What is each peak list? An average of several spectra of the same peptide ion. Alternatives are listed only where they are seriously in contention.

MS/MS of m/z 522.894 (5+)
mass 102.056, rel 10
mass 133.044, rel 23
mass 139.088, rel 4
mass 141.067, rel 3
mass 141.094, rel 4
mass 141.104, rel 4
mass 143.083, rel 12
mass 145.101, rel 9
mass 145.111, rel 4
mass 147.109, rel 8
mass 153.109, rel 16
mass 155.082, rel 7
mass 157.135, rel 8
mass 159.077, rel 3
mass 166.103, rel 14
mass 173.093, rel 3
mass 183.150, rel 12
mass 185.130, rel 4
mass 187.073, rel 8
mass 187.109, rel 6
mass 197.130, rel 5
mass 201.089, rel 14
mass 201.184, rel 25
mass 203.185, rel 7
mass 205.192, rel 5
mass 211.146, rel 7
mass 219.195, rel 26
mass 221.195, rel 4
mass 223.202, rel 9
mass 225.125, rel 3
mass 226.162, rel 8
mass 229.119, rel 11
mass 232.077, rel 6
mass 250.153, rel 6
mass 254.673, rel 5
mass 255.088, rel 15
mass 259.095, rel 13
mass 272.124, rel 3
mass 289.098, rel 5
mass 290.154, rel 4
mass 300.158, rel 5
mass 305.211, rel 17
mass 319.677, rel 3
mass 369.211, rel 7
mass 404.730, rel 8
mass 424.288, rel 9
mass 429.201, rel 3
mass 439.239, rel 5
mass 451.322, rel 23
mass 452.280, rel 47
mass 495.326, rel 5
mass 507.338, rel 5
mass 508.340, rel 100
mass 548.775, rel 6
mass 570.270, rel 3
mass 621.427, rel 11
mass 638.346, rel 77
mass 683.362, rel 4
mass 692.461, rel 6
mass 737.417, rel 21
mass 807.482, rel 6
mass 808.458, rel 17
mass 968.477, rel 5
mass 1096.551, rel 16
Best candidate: [+304.2054]-FADVAC[+57.0215]AGPLLAAELDALGK[+304.2054], confident, 99%
PTMs: an iTRAQ 8-plex tag on the N-terminus, carbamidomethylation on C6 and an iTRAQ 8-plex tag on K20; Taxon: Escherichia coli
Annotated peaks: 102.056 [imm(E)]; 133.044 [imm(C(cam))]; 143.083 [AA internal]; 155.082 [GP internal]; 157.135 [LA-CO internal]; 159.077 [AD-CO internal]; 173.093 [AE-CO internal]; 183.150 [PL-CO internal]; 185.130 [LA internal]; 187.073 [AD internal]; 201.089 [AE internal]; 211.146 [PL internal]; 226.162 [y1(2+)]; 229.119 [LD internal]; 232.077 [AC[+57.0215] internal]; 254.673 [y2(2+)]; 272.124 [AAE internal]; 289.098 [C[+57.0215]AG internal]; 300.158 [LDA internal]; 305.211 [whole tag]; 424.288 [a1]; 429.201 [AELD internal]; 451.322 [y1]; 452.280 [b1]; 495.326 [a2]; 508.340 [y2]; 621.427 [y3]; 638.346 [b3]; 692.461 [y4]; 737.417 [b4]; 807.482 [y5]; 808.458 [b5]; 968.477 [b6]; 1096.551 [b8]

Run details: The sample analysed here came from Escherichia coli. MS2 fragmentation method: HCD.